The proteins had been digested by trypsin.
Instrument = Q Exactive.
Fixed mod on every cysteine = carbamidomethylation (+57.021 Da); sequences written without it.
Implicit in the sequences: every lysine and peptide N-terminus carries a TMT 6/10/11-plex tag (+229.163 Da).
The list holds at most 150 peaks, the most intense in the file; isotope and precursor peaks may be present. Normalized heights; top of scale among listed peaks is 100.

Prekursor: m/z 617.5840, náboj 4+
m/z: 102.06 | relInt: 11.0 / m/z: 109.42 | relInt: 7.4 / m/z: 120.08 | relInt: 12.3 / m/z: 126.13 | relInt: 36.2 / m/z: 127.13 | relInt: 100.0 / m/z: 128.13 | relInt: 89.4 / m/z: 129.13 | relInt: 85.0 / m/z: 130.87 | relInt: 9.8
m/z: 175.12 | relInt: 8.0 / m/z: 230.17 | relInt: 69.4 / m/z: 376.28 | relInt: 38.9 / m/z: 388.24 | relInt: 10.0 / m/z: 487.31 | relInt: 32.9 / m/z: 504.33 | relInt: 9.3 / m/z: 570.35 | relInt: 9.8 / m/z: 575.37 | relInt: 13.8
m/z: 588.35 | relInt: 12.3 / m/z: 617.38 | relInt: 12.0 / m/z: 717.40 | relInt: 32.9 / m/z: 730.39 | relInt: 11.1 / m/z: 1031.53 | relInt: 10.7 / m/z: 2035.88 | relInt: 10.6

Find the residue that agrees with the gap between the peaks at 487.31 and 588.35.
The spacing comes out at 101.04. That corresponds to threonine (T), residue mass 101.05.

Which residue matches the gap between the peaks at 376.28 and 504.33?
The two peaks differ by 128.05; this matches glutamine (Q), residue mass 128.06.

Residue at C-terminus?
Lysine [K].

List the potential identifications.
#1 GTVTEASGFKPEDDAQK	0.99

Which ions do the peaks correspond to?
376.28,y1+
504.33,y2+
575.37,y3+
1031.53,y7+
388.24,b2+
487.31,b3+
588.35,b4+
717.40,b5+
570.35,b4-H2O+
102.06,imm E
120.08,imm F
230.17,tag ion
126.13,reporter
127.13,reporter
128.13,reporter
129.13,reporter